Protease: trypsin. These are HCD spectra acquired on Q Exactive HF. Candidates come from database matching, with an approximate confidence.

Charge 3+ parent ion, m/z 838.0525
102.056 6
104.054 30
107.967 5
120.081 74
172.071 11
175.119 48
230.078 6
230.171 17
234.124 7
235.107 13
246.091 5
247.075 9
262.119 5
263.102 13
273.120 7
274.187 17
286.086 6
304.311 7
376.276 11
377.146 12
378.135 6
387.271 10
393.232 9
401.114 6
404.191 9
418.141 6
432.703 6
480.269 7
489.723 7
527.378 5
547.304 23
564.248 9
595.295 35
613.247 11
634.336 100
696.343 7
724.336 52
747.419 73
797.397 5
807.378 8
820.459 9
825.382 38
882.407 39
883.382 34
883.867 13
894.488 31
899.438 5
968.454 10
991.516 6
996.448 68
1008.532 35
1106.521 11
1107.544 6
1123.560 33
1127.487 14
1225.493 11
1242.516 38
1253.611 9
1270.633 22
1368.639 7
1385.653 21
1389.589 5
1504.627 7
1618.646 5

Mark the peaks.
102.06 imm. E, 104.05 imm. M, 120.08 imm. F, 172.07 int(GN), 175.12 y1, 230.08 int(DN), 230.17 whole tag, 234.12 int(NF-CO), 235.11 int(DF-CO), 246.09 int(NM), 247.08 int(MD), 262.12 int(NF), 263.10 int(DF), 273.12 int(TGN), 274.19 y2, 377.15 int(FDN), 387.27 y3, 393.23 b1, 418.14 int(GNMD), 480.27 b2, 547.30 y4, 595.30 b3, 634.34 y5, 696.34 a4, 724.34 b4, 747.42 y6, 807.38 b5-H2O, 825.38 b5, 882.41 b6, 894.49 y7, 968.45 a7, 991.52 y8-NH3, 996.45 b7, 1008.53 y8, 1106.52 y9-NH3, 1123.56 y9, 1127.49 b8, 1225.49 b9-NH3, 1242.52 b9, 1253.61 y10-NH3, 1270.63 y10, 1368.64 y11-NH3, 1385.65 y11, 1389.59 b10, 1504.63 b11, 1618.65 b12

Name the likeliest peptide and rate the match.
* [+229.1629]-YSDETGNMDFDNFISC[+57.0215]LVR: 99%

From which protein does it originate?
Calpain small subunit 1 (Capns1, Q64537), residues 219 to 237; number of other genes with the same peptide: 1.

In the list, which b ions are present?
b1, b2, b3, b4, b5, b6, b7, b8, b9, b10, b11 and b12.

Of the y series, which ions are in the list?
y1, y2, y3, y4, y5, y6, y7, y8, y9, y10 and y11.